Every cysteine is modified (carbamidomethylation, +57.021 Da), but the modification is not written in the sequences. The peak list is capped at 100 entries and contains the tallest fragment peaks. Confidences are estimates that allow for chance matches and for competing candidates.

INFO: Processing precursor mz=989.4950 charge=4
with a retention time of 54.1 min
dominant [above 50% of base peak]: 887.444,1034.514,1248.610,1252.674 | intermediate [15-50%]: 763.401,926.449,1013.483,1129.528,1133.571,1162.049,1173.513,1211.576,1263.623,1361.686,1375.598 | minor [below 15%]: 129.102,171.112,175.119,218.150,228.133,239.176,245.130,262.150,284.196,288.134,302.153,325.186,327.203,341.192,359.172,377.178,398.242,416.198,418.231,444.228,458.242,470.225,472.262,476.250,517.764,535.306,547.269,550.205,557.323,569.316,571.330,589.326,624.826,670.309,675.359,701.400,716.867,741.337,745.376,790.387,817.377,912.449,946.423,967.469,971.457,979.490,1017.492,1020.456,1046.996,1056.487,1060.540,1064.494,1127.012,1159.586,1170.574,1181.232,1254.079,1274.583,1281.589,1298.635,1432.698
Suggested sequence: VAIMGVGGLGHLAIQFAHAM(ox)GCDVTAIDVFPDKEAEAK (probable)
Chemical formula: C174H276N46O53S3; Calculated monoisotopic mass: 3953.9478 Da; Error: +0.8 ppm; Explained intensity: 49%; Backbone bonds with an ion: 18 of 37; Neutral mass: 3953.951 Da
Marked peaks:
ion	m/z
y1-H2O	129.10
b2	171.11
y2	218.15
int(GGL)	228.13
int(IM)	245.13
b3	284.20
int(MGV)	288.13
int(IMG)	302.15
int(VGGL)	327.20
y4	418.23
y8 2+	444.23
int(PDKE)	470.23
b5	472.26
y9 2+	517.76
y5	547.27
b6	571.33
y6	675.36
y13 2+	716.87
y7	790.39
y8	887.44
y9-NH3	1017.49
y9	1034.51
y19 2+	1056.49
y10	1133.57
b23 2+	1162.05
b24 2+	1211.58
y11	1248.61
y12	1361.69

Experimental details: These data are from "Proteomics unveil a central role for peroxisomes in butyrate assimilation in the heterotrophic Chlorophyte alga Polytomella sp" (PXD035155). Material from Polytomella sp. SAG 198.80 was analysed. Sample conditions: strain: SAG 198.80; material: cells; medium: HBP medium with butyrate (1 gC/L); time: exponential growth phase. The protease used was trypsin. Data acquired on Q Exactive HF.